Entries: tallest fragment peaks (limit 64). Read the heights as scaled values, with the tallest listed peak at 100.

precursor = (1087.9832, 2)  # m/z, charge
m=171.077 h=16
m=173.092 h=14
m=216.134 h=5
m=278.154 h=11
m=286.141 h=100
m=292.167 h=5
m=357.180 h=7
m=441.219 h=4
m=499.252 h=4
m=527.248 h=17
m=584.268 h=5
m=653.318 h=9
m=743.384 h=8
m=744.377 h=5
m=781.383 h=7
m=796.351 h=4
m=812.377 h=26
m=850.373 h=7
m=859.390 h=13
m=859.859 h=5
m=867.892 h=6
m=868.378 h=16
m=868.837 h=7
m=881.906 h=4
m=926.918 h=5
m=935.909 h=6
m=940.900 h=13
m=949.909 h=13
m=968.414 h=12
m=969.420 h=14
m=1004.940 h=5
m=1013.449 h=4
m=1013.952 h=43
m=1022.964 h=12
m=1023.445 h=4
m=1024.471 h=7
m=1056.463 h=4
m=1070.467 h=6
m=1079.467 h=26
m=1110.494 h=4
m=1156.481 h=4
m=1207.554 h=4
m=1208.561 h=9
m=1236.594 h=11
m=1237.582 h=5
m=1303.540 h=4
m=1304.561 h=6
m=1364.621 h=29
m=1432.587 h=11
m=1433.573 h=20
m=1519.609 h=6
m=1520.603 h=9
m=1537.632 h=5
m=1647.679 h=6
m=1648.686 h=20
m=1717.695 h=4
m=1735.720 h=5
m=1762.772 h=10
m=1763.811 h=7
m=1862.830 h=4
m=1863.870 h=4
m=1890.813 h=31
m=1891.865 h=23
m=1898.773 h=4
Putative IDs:
1. SSTSYNRGDSTFESKSYKM, confident
Modified residues: none | Chemical formula: C91H139N25O35S | Precursor error: -3.1 ppm | Bonds covered: 10 of 18 | Measured neutral mass: 2173.952 Da
Explained peaks: 278.154 = y2; 441.219 = y3; 743.384 = y6; 1207.554 = y10; 796.351 = b7; 968.414 = b9; 1156.481 = b11; 1303.540 = b12; 1432.587 = b13; 1519.609 = b14; 1647.679 = b15; 867.892 = b16 2+; 1013.449 = b18 2+; 1304.561 = y11-H2O; 1717.695 = b16-NH3; 859.390 = b16-NH3 2+; 940.900 = b17-NH3 2+; 1004.940 = b18-NH3 2+; 1079.467 = prec-NH3 2+; 744.377 = y6 isotope; 969.420 = b9 isotope; 1520.603 = b14 isotope

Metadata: Sample source (organism): Homo sapiens. Digestion protocol: none (no protease). The instrument used was Q Exactive HF.